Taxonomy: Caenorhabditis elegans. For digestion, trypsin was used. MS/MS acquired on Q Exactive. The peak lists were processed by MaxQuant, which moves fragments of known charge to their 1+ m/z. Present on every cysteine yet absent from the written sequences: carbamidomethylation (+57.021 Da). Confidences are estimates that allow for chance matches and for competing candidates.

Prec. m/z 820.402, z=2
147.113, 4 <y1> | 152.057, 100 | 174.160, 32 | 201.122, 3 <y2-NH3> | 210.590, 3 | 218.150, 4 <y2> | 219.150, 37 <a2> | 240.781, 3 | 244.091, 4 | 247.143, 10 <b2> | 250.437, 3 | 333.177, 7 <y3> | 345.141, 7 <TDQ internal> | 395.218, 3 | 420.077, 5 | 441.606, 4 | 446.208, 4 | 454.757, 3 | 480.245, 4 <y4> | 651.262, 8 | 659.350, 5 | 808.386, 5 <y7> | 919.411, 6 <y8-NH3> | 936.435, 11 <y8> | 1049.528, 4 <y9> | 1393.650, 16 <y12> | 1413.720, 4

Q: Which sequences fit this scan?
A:
#1 FVTDQLQAQEFDAK (almost certain)

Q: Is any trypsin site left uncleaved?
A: None present.

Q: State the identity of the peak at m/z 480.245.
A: The ion observed at m/z 480.245 is y4. It represents the last 4 residues (FDAK), charge 1+.

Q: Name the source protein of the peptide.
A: Uncharacterized protein (CELE_F27E5.3, Q09552), residues 100 to 113.

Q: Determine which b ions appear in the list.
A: b2.